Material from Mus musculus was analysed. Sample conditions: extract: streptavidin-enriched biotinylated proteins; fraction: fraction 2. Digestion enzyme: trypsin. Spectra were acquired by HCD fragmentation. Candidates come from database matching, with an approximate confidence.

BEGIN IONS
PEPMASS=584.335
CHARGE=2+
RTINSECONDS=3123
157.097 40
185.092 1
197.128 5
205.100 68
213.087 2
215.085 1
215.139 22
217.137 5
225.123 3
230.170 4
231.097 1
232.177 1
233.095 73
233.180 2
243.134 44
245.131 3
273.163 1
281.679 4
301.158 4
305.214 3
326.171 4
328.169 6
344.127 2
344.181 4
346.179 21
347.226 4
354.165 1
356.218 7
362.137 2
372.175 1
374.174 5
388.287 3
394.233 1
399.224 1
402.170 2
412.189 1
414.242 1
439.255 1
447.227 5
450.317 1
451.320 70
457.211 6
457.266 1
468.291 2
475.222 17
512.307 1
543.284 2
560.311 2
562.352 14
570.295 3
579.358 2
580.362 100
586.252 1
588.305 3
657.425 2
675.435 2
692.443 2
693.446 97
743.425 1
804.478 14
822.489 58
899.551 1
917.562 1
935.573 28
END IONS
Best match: TMLELEK[+304.2071]
Confidence: 98%
Mods: a TMTpro tag on K7; Chemical formula: C45[13C]7H91N9[15N]2O16S; Theoretical neutral mass: 1166.6542 Da; Intensity explained: 86%; Protein: Secernin-1 (Scrn1, Q9CZC8); Residues: 371-377
Ion assignments:
205.10 a2
215.09 b2-H2O
215.14 int LE-CO
217.14 int ML-CO
225.12 int LE-H2O
233.10 b2
243.13 int LE
245.13 int ML
305.21 whole tag
328.17 b3-H2O
346.18 b3
354.17 int ELE-H2O
356.22 int LEL
372.18 int ELE
374.17 int MLE
447.23 a4
451.32 y1
457.21 b4-H2O
468.29 y5²⁺
475.22 b4
560.31 a5
562.35 y2-H2O
570.30 b5-H2O
580.36 y2
588.31 b5
675.44 y3-H2O
693.45 y3
804.48 y4-H2O
822.49 y4
917.56 y5-H2O
935.57 y5